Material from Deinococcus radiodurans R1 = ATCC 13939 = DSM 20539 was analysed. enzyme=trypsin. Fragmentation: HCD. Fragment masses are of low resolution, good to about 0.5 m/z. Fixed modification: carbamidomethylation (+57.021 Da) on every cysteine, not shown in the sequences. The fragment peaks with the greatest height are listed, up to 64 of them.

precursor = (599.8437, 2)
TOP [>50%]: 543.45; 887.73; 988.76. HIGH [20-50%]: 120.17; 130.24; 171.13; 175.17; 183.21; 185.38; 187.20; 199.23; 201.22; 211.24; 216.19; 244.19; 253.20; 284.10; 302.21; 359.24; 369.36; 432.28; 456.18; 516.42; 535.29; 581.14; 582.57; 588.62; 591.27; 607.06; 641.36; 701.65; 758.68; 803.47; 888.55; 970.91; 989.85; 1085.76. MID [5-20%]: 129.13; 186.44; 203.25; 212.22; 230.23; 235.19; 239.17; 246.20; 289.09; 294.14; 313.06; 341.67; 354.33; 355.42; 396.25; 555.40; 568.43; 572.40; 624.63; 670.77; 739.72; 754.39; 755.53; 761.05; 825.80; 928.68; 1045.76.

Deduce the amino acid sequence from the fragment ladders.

For precursor m/z 599.8437 and charge 2+: neutral mass 1197.673 Da.

y series | from C-terminus | start H2O + H+ (19.018):
y1 175.17: +156.15 = R
y2 246.20: +71.03 = A
y3 359.24: +113.04 = L/I
y5 588.62: +229.38 = a gap that fits D + N, or K/Q + T (order open)
y6 701.65: +113.03 = L/I
y? 887.73: +186.08 = a gap that fits W, or A + D, or E + G, or S + V (order open)
y? 988.76: +101.03 = T
y? 1085.76: +97.00 = P
Spacing between the final y ion and MH+: 112.92 = L/I

The b ladder begins at 1.007 (a proton) and is read from the N-terminus:
b2 211.24: +210.23 = a gap that fits L/I + P (order open)
b4 369.36: +158.12 = a gap that fits A + S, or G + T (order open)
b? 739.72: +370.36 = an unassigned stretch

From b 369.36, y 887.73 and the neutral mass: 57.40 = G
From b 369.36, y 701.65 and the neutral mass: 128.68 = E
From b 739.72, y 588.62 and the neutral mass: 128.65 = K/Q
From b 739.72, y 359.24 and the neutral mass: 100.73 = T

The matched peptide is LPTGELQTLAR, calculated mass 1197.672 Da. Note that the steps do not separate L from I or K from Q.

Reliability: 99%
Marked peaks: y1 (175.17), y2 (246.20), y3 (359.24), y5 (588.62), y6 (701.65), y8 (887.73), y9 (988.76), y10 (1085.76), y10++ (543.45), b2 (211.24), b4 (369.36), b7 (739.72), a2 (183.21), parent-H2O++ (591.27), y8 isotope (888.55), y9 isotope (989.85)